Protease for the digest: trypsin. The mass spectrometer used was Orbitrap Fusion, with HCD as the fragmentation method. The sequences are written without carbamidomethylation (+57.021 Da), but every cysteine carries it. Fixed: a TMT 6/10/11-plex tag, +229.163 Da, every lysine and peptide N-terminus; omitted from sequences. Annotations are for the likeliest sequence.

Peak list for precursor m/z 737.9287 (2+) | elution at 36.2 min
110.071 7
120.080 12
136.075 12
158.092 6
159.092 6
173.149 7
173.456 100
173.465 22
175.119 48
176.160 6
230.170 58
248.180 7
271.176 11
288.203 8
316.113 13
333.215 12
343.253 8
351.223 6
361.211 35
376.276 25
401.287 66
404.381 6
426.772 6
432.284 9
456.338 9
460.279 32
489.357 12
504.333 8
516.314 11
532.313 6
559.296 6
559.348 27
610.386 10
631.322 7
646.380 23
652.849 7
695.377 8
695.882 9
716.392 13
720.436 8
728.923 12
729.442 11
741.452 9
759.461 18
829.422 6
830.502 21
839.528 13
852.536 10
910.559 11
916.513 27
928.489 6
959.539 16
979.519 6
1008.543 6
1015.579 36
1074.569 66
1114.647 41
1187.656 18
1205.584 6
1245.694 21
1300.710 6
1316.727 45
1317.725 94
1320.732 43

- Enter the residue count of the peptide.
  Number of residues: 11.

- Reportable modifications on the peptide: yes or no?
  None.

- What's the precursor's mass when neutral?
  In daltons, 1473.843, from (m/z − 1.00728) × 2.

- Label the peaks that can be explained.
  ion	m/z
y1-NH3	158.09
y1	175.12
cleaved tag	230.17
y2-NH3	271.18
y2	288.20
int. AED	316.11
a1	333.22
b1	361.21
y3	401.29
a2	432.28
b2	460.28
y4	516.31
b3	559.35
b4	646.38
y6	716.39
precursor-H2O 2+	728.92
b5-H2O	741.45
b5	759.46
b6	830.50
y8	916.51
b7	959.54
y9	1015.58
b8	1074.57
y10	1114.65
b9	1187.66

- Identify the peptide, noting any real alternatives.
  1) MVVSIAEDLLR, firm, 99%

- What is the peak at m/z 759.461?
  m/z 759.461 is assigned as b5, that is, the first 5 residues (MVVSI), charge 1+.